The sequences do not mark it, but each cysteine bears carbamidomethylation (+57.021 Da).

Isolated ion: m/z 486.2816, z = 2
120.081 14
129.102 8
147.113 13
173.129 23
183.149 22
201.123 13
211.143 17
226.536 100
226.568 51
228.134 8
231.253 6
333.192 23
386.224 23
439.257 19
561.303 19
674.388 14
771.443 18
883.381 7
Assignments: {"y1": 147.11, "y2": 333.19, "y4": 561.30, "y5": 674.39, "y6": 771.44, "y6++": 386.22, "b2": 201.12, "y1-H2O": 129.10, "a2": 173.13, "PLLD internal": 439.26}
Candidate: LSPLLDWK - firm
Mods: none
Chemical formula: C47H74N10O12
Calculated monoisotopic mass: 970.5488 Da
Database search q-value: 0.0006
Measured neutral mass: 970.549 Da
Order not fixed by the main ion series: L1-S2, L5-D6

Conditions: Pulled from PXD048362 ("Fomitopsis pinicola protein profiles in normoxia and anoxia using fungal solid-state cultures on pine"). The biological source of the sample is Fomitopsis pinicola. enzyme=trypsin. Tandem mass spectra were obtained on Orbitrap Exploris 480.